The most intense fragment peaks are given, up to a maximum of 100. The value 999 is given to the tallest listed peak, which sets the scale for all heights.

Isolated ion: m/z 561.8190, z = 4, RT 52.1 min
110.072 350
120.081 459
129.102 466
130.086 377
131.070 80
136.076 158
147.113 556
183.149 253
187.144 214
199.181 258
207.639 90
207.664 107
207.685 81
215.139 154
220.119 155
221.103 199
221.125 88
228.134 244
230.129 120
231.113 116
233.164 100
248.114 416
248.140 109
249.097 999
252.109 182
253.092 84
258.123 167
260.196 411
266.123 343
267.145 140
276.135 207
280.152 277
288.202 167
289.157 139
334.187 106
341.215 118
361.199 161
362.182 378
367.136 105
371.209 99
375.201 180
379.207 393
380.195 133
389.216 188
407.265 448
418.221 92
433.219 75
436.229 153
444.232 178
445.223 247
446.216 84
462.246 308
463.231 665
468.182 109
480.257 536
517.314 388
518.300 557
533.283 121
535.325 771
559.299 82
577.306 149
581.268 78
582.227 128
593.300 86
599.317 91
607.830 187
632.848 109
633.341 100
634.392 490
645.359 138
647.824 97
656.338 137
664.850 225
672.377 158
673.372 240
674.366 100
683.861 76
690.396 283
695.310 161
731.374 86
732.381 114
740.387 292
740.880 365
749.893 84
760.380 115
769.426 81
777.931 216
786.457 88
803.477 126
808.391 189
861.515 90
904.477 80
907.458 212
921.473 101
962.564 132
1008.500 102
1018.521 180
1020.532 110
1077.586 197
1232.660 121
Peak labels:
147.113 → y1
260.196 → y2
407.265 → y3
535.325 → y4
634.392 → y5
861.515 → y7
962.564 → y8
1077.586 → y9
607.830 → y10^2
664.850 → y11^2
777.931 → y13^2
266.123 → b2
379.207 → b3
480.257 → b4
577.306 → b5
289.157 → b5^2
690.396 → b6
803.477 → b7
129.102 → y1-18
130.086 → y1-17
517.314 → y4-18
518.300 → y4-17
599.317 → y10-17^2
656.338 → y11-17^2
769.426 → y13-17^2
248.114 → b2-18
249.097 → b2-17
361.199 → b3-18
362.182 → b3-17
462.246 → b4-18
463.231 → b4-17
559.299 → b5-18
280.152 → b5-18^2
672.377 → b6-18
673.372 → b6-17
786.457 → b7-17
632.848 → b11-18^2
633.341 → b11-17^2
683.861 → b12-17^2
740.387 → b13-18^2
740.880 → b13-17^2
187.144 → internal-IT-28
215.139 → internal-IT
228.134 → internal-IN
248.140 → internal-QF-28
252.109 → internal-NH
253.092 → internal-HD
276.135 → internal-QF
341.215 → internal-LIN
367.136 → internal-NHD
375.201 → internal-VQF
389.216 → internal-QFL
468.182 → internal-NHDT
110.072 → immonium H
120.081 → immonium F
Rank 1: QHITPILINHDTNLVQFLK, 0.99
Mods: none
Precursor error: +1.9 ppm
Intensity explained: 72%
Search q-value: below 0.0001
Neutral mass: 2243.247 Da
Stretches of unproven order: Q1-H2, N13-L14

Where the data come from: Digestion enzyme: trypsin. Tandem mass spectra were obtained on Q Exactive by means of HCD fragmentation.